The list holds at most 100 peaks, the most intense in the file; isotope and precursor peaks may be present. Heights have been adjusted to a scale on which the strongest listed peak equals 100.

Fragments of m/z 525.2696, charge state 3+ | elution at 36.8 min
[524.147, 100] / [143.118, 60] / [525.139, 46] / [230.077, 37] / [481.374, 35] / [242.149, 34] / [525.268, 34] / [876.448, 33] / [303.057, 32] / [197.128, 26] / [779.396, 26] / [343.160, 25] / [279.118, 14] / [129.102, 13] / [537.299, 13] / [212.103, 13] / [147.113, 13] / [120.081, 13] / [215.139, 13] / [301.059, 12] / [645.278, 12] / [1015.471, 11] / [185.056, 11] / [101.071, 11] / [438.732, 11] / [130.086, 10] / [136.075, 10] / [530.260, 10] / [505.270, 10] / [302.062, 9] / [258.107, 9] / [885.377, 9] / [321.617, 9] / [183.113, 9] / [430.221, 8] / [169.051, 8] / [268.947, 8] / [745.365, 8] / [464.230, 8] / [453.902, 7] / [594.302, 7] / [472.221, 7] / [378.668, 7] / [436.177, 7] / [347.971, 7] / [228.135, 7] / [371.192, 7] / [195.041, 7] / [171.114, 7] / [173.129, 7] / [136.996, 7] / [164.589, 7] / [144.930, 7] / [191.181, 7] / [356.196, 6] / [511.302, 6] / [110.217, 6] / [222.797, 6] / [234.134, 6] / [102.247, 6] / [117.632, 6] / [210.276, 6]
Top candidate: DNLQLNPNQYNIK
ID confidence: almost certain
Mods: none
Formula: C68H108N20O23
Calculated monoisotopic mass: 1572.7896 Da
Intensity explained: 26%
Cleavages seen: 6 of 12
Species: Clostridioides difficile
Stretches of unproven order: D1-N2, Q4-N6, N8-Q9, Y10-I12
What each peak is:
immonium Q	101.071
y1-H2O	129.102
y1-NH3	130.086
immonium Y	136.075
y1	147.113
b2	230.077
b3	343.160
y7-NH3(2+)	430.221
y7(2+)	438.732
prec(3+)	525.268
y4	537.299
y6	779.396
y7	876.448

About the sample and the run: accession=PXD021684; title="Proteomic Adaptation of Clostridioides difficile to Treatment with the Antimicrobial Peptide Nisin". The biological source of the sample is Clostridioides difficile 630. Sample details: strain: 630Δerm; genotype: wild type; material: cells; medium: brain heart infusion; treatment: none (control, before nisin); time: 0 min; extract: membrane fraction; method: Q Exactive, top10 DDA. The enzyme used for digestion was trypsin. The technique used to fragment the peptides was HCD.